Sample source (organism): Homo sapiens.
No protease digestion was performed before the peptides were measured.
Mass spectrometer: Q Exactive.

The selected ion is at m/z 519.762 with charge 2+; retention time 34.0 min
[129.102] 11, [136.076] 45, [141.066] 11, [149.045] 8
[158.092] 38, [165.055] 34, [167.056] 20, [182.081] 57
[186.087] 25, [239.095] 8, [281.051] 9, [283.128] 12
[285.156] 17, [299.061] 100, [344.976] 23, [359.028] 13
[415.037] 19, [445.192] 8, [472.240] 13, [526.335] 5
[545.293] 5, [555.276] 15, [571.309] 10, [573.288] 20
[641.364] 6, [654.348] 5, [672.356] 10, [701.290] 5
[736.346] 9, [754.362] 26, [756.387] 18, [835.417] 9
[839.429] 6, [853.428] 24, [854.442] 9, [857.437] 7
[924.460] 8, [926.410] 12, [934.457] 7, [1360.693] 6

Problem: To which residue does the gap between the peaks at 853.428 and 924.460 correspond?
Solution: A residue mass of 71.037, that of alanine (A), matches the observed gap of 71.032.

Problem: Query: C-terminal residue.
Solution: The residue is tyrosine (Y).

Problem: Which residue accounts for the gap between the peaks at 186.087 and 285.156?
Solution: Spacing 99.069 -> valine (V), residue mass 99.068.

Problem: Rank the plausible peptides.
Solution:
- NAVKLDDTY, secure, 99%

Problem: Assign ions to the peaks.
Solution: immonium Y 136.076, a2 158.092, y1 182.081, b2 186.087, y2 283.128, b3 285.156, internal LDDT 445.192, internal KLDD 472.240, b5 526.335, b6 641.364, y6-H2O 736.346, y6 754.362, b7 756.387, y7-H2O 835.417, b8-H2O 839.429, y7 853.428, b8 857.437, y8 924.460

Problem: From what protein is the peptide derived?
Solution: DnaJ homolog subfamily C member 7 (DNAJC7, Q99615), residues 319 to 327.

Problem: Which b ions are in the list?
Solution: b2, b3, b5, b6, b7 and b8.

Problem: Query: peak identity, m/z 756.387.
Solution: The ion at m/z 756.387 is b7, corresponding to the first 7 residues (NAVKLDD), charge 1+.